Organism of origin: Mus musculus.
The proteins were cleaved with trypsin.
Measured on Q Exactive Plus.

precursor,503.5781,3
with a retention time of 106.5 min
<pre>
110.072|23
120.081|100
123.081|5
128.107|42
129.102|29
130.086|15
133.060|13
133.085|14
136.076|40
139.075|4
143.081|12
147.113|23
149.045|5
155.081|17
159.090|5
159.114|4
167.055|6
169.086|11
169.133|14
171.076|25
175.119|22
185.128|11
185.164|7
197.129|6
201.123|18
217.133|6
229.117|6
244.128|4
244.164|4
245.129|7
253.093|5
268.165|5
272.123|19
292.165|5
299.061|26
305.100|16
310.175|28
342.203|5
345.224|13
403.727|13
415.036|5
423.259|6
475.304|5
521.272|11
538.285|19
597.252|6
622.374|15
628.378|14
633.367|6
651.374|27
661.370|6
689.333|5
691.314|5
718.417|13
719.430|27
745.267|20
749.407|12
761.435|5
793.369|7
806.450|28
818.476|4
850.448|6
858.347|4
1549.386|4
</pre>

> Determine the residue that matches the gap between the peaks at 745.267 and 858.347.
Gap of 113.080 observed, consistent with residue mass 113.084 for leucine or isoleucine (L/I).

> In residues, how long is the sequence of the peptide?
The peptide has 12 residues.

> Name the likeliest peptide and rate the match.
FDHQC(+57.02)GLLDIYK
Estimated probability: 99%

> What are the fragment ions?
Imm-H (110.072); Imm-F (120.081); y1-H2O (129.102); y1-NH3 (130.086); Imm-Y (136.076); y1 (147.113); y2-H2O (292.165); y2 (310.175); internal LLD (342.203); y3 (423.259); y4 (538.285); y5-H2O (633.367); y5 (651.374); b6 (745.267); b7 (858.347)

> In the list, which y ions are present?
y1, y2, y3, y4 and y5.

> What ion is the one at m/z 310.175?
Ion y2 is the peak at m/z 310.175: the last 2 residues (YK), charge 1+.

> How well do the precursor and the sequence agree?
Compared with the calculated m/z (503.5783), the error amounts to -0.3 ppm.